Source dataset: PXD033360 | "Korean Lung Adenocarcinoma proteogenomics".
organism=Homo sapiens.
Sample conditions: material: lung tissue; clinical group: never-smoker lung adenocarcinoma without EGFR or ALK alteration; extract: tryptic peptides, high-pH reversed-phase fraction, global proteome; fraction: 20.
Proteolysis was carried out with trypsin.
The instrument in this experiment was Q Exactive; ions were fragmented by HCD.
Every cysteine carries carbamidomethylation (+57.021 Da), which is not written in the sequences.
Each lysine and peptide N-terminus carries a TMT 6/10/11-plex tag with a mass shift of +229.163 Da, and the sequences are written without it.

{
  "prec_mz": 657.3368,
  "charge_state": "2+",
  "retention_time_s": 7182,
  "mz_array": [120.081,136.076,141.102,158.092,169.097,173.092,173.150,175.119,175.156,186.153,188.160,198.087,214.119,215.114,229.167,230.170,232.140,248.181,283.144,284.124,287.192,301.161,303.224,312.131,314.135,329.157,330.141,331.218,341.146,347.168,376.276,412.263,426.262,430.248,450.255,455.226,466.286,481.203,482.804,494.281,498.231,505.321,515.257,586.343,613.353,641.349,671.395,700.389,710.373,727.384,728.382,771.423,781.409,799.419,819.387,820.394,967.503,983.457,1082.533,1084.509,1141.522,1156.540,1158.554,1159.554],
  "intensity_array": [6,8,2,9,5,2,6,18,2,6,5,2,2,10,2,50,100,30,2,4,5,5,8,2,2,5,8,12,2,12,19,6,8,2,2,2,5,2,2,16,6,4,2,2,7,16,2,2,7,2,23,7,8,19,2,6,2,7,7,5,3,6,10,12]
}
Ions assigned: y1 +R = 175.12 | y2 +G = 232.14 | y3 +N(+0.98) = 347.17 | y5 +PA = 515.26 | y8 +FSA = 820.39 | y9 +Y = 983.46 | b1 +T = 331.22 | b2 +Y = 494.28 | b3 +F = 641.35 | b4 +S = 728.38 | b5 +A = 799.42 | b7 +PA = 967.50 | b8 +N(+0.98) = 1082.53 | y1-NH3 = 158.09 | y2-NH3 = 215.11 | y3-H2O = 329.16 | y3-NH3 = 330.14 | y5-NH3 = 498.23 | b4-H2O = 710.37 | b5-H2O = 781.41 | a1 = 303.22 | a2 = 466.29 | a3 = 613.35 | a4 = 700.39 | a5 = 771.42 | AP-CO internal = 141.10 | AP internal = 169.10 | PAN(+0.98) internal = 284.12 | PAN(+0.98)G internal = 341.15 | immonium F = 120.08 | immonium Y = 136.08 | whole tag = 230.17
Interpretation: TYFSAPAN(+0.98)GR
Probability correct: 0.99
Chemical formula: C56[13C]4H89N14[15N]O18 | Monoisotopic mass: 1312.6615 Da | Share of listed intensity explained: 71% | From protein: Collagen alpha-6(VI) chain (COL6A6, A6NMZ7) | Residues: 117-126 | Species: Homo sapiens | Precursor neutral mass: 1312.659 Da | Order not fixed by the main ion series: P6-A7